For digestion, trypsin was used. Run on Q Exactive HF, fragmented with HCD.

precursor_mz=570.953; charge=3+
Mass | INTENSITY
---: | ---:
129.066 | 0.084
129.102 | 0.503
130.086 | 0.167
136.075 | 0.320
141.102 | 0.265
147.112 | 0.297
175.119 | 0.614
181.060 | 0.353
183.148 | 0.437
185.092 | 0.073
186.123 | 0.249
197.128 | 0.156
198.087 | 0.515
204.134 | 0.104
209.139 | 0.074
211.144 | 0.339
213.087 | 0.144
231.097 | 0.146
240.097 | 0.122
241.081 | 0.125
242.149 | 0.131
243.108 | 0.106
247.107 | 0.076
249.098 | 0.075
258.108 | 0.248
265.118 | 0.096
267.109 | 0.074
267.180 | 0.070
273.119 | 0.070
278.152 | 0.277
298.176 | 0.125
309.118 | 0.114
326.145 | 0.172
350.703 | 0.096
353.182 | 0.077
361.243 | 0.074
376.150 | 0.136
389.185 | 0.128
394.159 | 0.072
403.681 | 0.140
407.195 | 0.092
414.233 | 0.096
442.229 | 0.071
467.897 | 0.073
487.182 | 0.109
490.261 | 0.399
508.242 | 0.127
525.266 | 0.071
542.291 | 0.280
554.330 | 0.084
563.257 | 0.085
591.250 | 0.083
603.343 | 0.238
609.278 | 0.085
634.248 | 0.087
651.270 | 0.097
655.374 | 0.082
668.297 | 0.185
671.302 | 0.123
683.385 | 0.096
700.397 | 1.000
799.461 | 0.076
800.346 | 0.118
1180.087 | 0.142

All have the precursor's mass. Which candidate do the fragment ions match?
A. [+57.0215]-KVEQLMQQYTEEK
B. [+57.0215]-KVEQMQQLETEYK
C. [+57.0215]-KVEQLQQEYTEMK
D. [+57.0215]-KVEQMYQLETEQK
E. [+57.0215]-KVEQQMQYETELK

C; [+57.0215]-KVEQLQQEYTEMK.

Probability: 85%
Annotation: 147.112 (y_1 +K); 278.152 (y_2 +M); 407.195 (y_3 +E); 508.242 (y_4 +T); 671.302 (y_5 +Y); 800.346 (y_6 +E); 186.123 (b_1 +[+57.0215]-K); 414.233 (b_3 +VE); 542.291 (b_4 +Q); 655.374 (b_5 +L); 129.102 (y_1-H2O); 130.086 (y_1-NH3); 389.185 (y_3-H2O); 267.180 (b_2-H2O); 525.266 (b_4-NH3); 376.150 (EYT-H2O internal); 394.159 (EYT internal); 136.075 (Y immonium)